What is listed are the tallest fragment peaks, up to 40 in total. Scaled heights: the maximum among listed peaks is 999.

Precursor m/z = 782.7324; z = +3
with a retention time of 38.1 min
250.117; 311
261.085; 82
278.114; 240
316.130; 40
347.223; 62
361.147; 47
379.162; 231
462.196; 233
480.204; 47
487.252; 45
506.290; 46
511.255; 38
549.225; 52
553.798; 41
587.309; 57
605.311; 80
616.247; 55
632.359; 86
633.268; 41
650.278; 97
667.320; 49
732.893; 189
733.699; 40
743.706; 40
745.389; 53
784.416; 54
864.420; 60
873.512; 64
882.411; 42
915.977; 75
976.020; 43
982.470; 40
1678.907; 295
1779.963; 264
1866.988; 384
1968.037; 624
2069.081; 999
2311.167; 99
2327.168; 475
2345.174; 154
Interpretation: NYTTSTLTPDEIHQLGLDTVK, probability 0.90
Precursor error: +0.1 ppm; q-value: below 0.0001; Order not fixed by the main ion series: N1-Y2, L7-T8, P9-H13, Q14-L15, G16-D18, T19-K21
Ions assigned: 250.117 a2; 261.085 b2-17; 278.114 b2; 347.223 y3; 361.147 b3-18; 379.162 b3; 462.196 b4-18; 480.204 b4; 549.225 b5-18; 632.359 y6; 650.278 b6-18; 732.893 y13^2; 864.420 b8-18; 873.512 y8; 882.411 b8; 976.020 y18-17^2; 1678.907 y15; 1779.963 y16; 1866.988 y17; 1968.037 y18; 2069.081 y19

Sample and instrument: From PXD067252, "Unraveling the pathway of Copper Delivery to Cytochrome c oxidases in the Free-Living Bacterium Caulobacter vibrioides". The sample was taken from Caulobacter vibrioides NA1000. Conditions of this sample: strain: NA1000; material: whole cells. The sample was digested using trypsin. The measurements were made on timsTOF Pro.